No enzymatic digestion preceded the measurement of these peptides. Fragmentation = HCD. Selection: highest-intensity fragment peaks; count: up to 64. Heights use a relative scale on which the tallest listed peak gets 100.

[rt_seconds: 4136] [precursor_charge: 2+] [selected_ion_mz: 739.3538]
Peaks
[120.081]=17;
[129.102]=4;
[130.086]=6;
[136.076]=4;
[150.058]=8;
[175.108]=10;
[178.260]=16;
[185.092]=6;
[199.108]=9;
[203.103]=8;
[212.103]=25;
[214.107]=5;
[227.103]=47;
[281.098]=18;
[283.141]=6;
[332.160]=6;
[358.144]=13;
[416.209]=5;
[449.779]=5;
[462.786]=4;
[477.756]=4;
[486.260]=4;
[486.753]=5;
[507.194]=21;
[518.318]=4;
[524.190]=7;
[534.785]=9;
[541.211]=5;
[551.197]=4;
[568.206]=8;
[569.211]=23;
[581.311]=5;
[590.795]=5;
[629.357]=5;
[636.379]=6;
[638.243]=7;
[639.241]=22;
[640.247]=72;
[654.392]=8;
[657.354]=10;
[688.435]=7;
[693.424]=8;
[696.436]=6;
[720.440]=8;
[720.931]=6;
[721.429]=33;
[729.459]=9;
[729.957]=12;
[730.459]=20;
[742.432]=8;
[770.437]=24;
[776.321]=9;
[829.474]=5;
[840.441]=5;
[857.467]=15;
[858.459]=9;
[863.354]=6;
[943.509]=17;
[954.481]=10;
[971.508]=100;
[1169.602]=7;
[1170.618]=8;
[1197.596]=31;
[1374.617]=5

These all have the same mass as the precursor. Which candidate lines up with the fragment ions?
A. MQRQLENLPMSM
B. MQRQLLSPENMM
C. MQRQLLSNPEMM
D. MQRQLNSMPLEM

C - MQRQLLSNPEMM. Matched b and y ions stand at 3 for A, 9 for B, 11 for C and 3 for D.

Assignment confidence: 99%
Annotated peaks:
| m/z | ion |
|---|---|
| 150.058 | y1 |
| 281.098 | y2 |
| 507.194 | y4 |
| 416.209 | b3 |
| 657.354 | b5 |
| 770.437 | b6 |
| 857.467 | b7 |
| 971.508 | b8 |
| 486.260 | b8^2+ |
| 534.785 | b9^2+ |
| 1197.596 | b10 |
| 840.441 | b7-NH3 |
| 954.481 | b8-NH3 |
| 590.795 | b10-NH3^2+ |
| 629.357 | a5 |
| 829.474 | a7 |
| 943.509 | a8 |
| 358.144 | int. PEM |